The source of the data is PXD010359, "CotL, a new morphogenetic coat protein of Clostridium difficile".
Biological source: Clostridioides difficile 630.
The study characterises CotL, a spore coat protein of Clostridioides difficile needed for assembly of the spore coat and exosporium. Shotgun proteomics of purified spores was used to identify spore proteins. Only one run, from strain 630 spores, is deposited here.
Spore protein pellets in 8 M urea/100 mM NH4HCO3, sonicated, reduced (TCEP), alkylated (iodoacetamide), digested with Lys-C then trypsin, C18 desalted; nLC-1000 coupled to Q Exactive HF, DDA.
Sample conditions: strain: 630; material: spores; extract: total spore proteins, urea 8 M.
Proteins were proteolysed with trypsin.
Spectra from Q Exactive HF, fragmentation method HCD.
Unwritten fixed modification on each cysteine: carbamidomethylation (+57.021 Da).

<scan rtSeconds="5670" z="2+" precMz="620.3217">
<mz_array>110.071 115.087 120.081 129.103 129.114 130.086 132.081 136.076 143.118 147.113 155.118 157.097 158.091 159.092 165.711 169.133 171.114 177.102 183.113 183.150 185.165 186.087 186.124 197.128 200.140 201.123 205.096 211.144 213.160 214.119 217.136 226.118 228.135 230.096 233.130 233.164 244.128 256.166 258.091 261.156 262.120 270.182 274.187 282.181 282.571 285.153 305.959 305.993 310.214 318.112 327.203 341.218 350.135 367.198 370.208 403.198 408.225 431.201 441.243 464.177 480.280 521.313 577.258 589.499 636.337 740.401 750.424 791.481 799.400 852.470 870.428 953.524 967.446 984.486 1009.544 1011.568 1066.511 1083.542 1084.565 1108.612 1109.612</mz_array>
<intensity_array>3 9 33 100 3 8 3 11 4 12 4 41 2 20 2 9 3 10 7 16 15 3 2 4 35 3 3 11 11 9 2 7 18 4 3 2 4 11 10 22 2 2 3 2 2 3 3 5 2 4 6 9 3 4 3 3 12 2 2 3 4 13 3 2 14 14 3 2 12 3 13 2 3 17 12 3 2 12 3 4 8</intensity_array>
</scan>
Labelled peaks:
129.103,a1
157.097,b1
120.081,Imm-F
261.156,y2
984.486,y8
636.337,y5
870.428,y7
521.313,y4
408.225,y3
147.113,y1
799.400,y6
1083.542,y9
136.076,Imm-Y
256.166,b2
214.119,int. VN
130.086,y1-NH3
244.128,y2-NH3
464.177,int. NAYD
967.446,y8-NH3
350.135,int. AYD
370.208,b3
186.087,int. NA
1066.511,y9-NH3
441.243,b4
262.120,int. FN
158.091,int. NA-CO
186.124,int. VN-CO
Candidates: {"(carb)-IVNAYDLFNK": 0.90}
Molecular formula: C57H86N14O17 | Calculated mass: 1238.6295 Da | Error: -0.6 ppm | Observed mass: 1238.629 Da | Order taken from the database: none